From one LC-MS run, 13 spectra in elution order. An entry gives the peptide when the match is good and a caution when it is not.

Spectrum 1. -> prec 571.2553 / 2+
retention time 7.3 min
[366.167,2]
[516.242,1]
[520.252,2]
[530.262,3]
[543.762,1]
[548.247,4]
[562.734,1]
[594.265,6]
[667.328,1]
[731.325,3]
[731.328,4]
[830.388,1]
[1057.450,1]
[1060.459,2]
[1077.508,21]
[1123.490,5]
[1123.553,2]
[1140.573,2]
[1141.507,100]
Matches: {"(-17.03)-QAEVHGM(+15.99)SQR": 0.90}
PTMs: cyclisation to pyroglutamate on the N-terminus and oxidation on M7
Error: -1.9 ppm
Peak labels:
* 366.167 = y6++
* 520.252 = a5
* 548.247 = b5
* 594.265 = y5
* 667.328 = y6-CH4SO
* 731.325 = y6
* 830.388 = y7
* 1141.507 = precursor

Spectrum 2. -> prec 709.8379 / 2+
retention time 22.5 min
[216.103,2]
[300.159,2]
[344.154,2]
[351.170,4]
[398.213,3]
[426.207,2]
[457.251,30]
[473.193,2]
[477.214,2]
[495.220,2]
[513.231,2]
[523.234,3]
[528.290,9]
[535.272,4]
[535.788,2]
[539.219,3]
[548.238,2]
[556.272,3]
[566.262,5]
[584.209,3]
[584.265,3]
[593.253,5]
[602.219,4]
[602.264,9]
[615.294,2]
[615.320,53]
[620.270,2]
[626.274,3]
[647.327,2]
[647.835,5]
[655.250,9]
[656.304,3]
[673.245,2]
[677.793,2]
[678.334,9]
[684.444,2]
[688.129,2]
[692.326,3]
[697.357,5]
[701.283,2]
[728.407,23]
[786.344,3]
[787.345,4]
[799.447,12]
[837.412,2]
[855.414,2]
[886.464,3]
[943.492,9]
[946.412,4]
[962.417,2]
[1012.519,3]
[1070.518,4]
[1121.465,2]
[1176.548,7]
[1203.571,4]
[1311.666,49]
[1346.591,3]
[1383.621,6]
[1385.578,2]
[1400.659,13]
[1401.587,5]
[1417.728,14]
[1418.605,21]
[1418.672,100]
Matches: no peptide assigned

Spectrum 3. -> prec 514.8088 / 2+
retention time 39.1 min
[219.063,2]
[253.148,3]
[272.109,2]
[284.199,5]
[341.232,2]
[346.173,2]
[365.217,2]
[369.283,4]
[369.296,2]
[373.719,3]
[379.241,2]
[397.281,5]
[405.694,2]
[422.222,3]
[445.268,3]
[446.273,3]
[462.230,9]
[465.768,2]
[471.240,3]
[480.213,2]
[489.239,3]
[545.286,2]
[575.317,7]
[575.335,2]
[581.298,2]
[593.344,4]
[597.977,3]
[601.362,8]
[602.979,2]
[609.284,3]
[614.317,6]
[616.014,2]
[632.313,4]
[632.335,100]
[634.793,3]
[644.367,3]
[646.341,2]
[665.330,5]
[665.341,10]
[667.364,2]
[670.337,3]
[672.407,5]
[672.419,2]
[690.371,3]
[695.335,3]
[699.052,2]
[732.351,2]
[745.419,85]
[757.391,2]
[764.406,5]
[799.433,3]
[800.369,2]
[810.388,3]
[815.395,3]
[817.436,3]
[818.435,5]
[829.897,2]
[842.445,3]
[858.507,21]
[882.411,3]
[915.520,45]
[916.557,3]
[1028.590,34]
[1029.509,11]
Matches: {"IGIIGLNGSGK": 0.99}
PTMs: none
Error: +0.4 ppm
Peak labels:
* 284.199 = b3
* 369.283 = a4
* 397.281 = b4
* 462.230 = y5
* 575.317 = y6
* 614.317 = y7-H2O
* 632.335 = y7
* 745.419 = y8
* 858.507 = y9
* 915.520 = y10

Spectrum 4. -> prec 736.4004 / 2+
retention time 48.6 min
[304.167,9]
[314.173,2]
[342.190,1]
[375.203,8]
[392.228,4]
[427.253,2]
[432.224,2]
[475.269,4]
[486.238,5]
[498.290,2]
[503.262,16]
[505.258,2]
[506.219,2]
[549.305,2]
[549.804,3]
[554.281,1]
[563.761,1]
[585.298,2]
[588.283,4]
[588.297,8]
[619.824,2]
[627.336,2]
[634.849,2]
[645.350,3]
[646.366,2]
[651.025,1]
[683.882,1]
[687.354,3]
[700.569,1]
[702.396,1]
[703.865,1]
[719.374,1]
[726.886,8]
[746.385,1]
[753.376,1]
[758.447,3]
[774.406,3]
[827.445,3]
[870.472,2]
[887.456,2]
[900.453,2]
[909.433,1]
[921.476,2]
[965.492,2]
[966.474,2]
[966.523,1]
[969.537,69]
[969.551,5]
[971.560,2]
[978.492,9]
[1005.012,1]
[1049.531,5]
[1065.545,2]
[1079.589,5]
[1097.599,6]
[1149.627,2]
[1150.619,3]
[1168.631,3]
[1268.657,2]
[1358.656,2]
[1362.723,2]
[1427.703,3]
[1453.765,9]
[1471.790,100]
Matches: {"FGVAQPNIQALEGK": 0.90}
PTMs: none
Error: +2.2 ppm
Peak labels:
* 304.167 = b3
* 314.173 = int. ALE
* 375.203 = b4
* 475.269 = a5
* 486.238 = b5-NH3
* 503.262 = b5
* 549.305 = y10++
* 645.350 = y6
* 758.447 = y7
* 827.445 = b8
* 969.537 = y9
* 1079.589 = y10-H2O
* 1097.599 = y10
* 1150.619 = y11-H2O
* 1168.631 = y11
* 1268.657 = b12
* 1471.790 = precursor

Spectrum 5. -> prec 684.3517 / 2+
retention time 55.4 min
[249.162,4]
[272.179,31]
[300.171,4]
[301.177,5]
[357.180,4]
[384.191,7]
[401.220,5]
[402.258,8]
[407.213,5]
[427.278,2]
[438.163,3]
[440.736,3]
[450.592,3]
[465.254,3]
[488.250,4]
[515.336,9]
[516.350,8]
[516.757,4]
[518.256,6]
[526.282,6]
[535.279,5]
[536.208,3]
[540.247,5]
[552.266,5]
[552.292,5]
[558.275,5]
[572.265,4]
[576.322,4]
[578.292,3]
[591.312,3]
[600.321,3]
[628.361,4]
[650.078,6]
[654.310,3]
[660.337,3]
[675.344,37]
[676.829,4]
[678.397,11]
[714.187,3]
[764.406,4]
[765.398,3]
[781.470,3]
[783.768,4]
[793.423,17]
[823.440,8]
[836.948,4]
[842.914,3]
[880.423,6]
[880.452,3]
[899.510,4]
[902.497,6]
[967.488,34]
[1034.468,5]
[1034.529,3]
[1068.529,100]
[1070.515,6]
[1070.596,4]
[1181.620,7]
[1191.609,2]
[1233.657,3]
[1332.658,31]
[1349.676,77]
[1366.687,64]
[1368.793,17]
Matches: {"WLTSSDYLNLR": 0.99}
PTMs: none
Error: +0.5 ppm
Peak labels:
* 272.179 = a2
* 300.171 = b2
* 401.220 = b3
* 440.736 = y7++
* 488.250 = b4
* 515.336 = y4
* 591.312 = y10++
* 675.344 = precursor-H2O++
* 678.397 = y5
* 793.423 = y6
* 880.452 = y7
* 967.488 = y8
* 1068.529 = y9
* 1181.620 = y10

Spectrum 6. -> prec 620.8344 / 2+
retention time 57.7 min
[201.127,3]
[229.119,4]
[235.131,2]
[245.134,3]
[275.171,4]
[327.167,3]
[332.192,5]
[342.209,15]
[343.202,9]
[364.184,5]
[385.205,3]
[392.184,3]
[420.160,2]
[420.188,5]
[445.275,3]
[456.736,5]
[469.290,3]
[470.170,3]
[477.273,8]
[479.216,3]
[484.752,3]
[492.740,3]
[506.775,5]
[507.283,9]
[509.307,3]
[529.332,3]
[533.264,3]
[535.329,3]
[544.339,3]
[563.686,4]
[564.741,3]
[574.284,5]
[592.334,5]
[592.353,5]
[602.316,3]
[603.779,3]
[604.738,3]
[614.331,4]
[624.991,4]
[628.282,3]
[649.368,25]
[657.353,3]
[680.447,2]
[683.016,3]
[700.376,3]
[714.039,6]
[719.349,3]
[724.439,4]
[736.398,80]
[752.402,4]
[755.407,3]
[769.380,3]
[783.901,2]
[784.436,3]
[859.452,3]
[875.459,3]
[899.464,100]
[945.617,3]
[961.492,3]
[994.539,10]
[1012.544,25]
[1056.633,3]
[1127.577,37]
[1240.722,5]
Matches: {"LDLYLNFGSAK": 0.55, "none of these": 0.45}
Peak labels:
* 201.127 = a2
* 229.119 = b2
* 342.209 = b3
* 392.184 = int. DLY
* 506.775 = y9++
* 736.398 = y7
* 899.464 = y8
* 994.539 = y9-H2O
* 1012.544 = y9
* 1127.577 = y10

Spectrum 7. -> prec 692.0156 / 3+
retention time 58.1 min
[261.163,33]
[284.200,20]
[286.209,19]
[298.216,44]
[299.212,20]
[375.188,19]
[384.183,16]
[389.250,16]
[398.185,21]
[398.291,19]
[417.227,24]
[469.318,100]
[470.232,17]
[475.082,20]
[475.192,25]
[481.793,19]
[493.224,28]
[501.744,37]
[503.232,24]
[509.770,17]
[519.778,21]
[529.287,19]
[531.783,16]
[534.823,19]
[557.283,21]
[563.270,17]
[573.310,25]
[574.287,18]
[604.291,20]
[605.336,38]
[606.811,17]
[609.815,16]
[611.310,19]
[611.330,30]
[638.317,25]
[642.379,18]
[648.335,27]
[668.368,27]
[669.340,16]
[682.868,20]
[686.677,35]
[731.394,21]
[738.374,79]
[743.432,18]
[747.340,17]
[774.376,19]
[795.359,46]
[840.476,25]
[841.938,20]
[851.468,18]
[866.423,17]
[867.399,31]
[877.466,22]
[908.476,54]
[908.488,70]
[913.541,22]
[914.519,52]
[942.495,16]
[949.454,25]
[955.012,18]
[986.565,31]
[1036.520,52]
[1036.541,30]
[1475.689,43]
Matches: {"M(+15.99)NIYTVGAATQGLSNYLNK": 0.90}
PTMs: oxidation on M1
Error: +2.4 ppm
Peak labels:
* 417.227 = y7-H2O++
* 509.770 = y9-H2O++
* 738.374 = y6
* 795.359 = b7
* 841.938 = y16-NH3++
* 851.468 = y7
* 866.423 = b8
* 908.488 = y8
* 955.012 = y18-H2O++
* 1036.541 = y9

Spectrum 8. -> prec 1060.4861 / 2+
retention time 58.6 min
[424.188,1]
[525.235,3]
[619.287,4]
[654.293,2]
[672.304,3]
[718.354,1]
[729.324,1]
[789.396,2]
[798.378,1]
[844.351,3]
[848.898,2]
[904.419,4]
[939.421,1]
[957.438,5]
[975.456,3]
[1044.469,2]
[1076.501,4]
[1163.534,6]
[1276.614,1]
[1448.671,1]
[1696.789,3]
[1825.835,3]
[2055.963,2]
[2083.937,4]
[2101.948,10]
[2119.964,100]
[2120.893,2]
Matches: {"FTM(+15.99)IYRTDFDNIM(+15.99)HQR": 0.30, "none of these": 0.70}
Peak labels:
* 654.293 = b5-H2O
* 672.304 = b5
* 1044.469 = b8
* 1076.501 = y8
* 1448.671 = y11
* 2119.964 = precursor

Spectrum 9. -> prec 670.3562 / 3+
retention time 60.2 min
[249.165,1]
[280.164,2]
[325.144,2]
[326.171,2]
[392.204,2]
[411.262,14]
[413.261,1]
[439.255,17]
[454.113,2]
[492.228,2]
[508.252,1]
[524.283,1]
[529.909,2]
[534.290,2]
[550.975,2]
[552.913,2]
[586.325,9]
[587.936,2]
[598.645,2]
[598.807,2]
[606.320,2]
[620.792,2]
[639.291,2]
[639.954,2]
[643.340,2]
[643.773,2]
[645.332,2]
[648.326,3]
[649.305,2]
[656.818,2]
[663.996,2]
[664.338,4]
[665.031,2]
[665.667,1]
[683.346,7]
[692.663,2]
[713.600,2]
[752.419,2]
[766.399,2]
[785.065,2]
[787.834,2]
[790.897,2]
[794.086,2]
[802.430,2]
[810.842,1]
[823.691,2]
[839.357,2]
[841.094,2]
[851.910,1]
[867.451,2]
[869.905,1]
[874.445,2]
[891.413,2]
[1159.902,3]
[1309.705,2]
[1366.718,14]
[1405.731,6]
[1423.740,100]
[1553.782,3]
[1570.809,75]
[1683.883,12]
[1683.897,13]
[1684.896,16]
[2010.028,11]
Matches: {"(-17.03)-QTLLFGGLESIQHNANRK": 0.90}
PTMs: cyclisation to pyroglutamate on the N-terminus
Error: -1.1 ppm
Peak labels:
* 326.171 = b3
* 411.262 = a4
* 439.255 = b4
* 534.290 = y9++
* 586.325 = b5
* 598.807 = y10++
* 643.340 = b6
* 683.346 = b7-NH3
* 867.451 = y7
* 1309.705 = y11
* 1366.718 = y12
* 1405.731 = y13-H2O
* 1423.740 = y13
* 1553.782 = y14-NH3
* 1570.809 = y14
* 1683.897 = y15
* 1684.896 = y15 isotope

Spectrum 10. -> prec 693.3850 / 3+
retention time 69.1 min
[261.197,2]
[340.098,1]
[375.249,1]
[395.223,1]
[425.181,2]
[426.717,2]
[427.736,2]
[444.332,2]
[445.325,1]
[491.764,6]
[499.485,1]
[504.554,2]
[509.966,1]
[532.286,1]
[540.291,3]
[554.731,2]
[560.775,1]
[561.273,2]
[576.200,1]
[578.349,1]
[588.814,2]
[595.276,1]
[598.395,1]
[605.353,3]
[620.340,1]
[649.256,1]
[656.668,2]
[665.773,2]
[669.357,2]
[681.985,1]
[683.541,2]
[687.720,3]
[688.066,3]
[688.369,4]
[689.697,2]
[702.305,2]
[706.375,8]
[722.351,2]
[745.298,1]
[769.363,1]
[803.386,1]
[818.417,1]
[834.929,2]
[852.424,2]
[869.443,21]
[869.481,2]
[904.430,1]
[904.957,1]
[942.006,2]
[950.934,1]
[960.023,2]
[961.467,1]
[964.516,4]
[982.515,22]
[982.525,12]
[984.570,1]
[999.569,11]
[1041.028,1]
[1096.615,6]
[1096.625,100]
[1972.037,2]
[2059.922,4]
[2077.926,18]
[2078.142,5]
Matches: {"LQLWVDNLNLLYVAFTR": 0.60, "none of these": 0.40}
Peak labels:
* 540.291 = y9-NH3++
* 605.353 = y10++
* 687.720 = precursor-NH3+++
* 852.424 = b7-NH3
* 869.443 = b7
* 869.481 = y7
* 964.516 = b8-H2O
* 982.525 = b8
* 1096.615 = y9

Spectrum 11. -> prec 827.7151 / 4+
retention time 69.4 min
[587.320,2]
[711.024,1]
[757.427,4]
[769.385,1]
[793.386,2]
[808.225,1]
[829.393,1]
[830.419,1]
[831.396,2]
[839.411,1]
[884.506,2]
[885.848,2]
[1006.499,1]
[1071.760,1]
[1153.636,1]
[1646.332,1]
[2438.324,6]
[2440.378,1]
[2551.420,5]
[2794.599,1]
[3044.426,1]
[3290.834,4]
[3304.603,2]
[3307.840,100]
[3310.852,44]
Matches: {"ITDKDIQINIFEVKRPELDAVIVANNIAR": 0.60, "none of these": 0.40}
Peak labels:
* 587.320 = y5
* 757.427 = y7
* 2438.324 = b21
* 2551.420 = b22
* 3307.840 = precursor

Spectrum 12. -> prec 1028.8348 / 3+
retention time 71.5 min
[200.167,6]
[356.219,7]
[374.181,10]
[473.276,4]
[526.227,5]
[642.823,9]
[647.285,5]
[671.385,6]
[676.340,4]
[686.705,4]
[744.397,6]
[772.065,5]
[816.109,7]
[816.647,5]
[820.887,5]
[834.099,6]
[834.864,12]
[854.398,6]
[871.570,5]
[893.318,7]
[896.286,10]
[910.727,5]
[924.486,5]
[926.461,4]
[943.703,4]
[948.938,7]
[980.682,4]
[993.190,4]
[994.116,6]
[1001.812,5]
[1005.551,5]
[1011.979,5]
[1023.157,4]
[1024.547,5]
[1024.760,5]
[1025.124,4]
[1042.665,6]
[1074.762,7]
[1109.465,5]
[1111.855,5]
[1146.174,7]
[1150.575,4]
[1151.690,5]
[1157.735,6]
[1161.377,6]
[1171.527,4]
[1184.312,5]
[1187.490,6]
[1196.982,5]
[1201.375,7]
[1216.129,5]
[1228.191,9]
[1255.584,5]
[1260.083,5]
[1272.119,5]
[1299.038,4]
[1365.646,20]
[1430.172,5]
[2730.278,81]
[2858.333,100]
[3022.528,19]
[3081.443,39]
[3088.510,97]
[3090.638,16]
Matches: {"ILEPIYDVEVFVPSDKM(+15.99)GDVM(+15.99)SDLQGR": 0.60, "none of these": 0.40}
Peak labels:
* 356.219 = b3
* 473.276 = y4
* 948.938 = y17-NH3++
* 1023.157 = precursor-NH3+++
* 1260.083 = y22++
* 2858.333 = y25

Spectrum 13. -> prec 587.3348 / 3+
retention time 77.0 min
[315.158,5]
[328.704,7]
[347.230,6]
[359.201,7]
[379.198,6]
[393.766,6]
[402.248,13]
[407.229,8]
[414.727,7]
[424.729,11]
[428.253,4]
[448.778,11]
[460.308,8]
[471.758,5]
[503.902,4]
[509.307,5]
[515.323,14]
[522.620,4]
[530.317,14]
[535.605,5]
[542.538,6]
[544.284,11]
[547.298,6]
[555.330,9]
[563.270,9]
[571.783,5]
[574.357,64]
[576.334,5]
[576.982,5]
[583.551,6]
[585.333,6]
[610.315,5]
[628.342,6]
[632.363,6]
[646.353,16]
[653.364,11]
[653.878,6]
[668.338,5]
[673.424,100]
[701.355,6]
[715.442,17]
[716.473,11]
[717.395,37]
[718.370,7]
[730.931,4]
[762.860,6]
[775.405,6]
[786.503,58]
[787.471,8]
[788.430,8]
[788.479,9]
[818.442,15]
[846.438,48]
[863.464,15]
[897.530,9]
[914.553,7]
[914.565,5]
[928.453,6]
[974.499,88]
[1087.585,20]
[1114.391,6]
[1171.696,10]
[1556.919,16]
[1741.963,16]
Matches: {"ADLKAFAEQLVNLTVK": 0.99}
PTMs: none
Error: -3.1 ppm
Peak labels:
* 328.704 = y6-NH3++
* 347.230 = y3
* 359.201 = b7++
* 428.253 = b4
* 448.778 = y8-H2O++
* 460.308 = y4
* 544.284 = b10++
* 574.357 = y5
* 628.342 = b6-H2O
* 646.353 = b6
* 673.424 = y6
* 717.395 = b7
* 730.931 = y13++
* 786.503 = y7
* 787.471 = y14++
* 818.442 = a8
* 846.438 = b8
* 897.530 = y8-NH3
* 914.565 = y8
* 974.499 = b9
* 1087.585 = b10
* 1556.919 = y14-NH3

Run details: For digestion, trypsin was used. Data were collected on timsTOF Pro.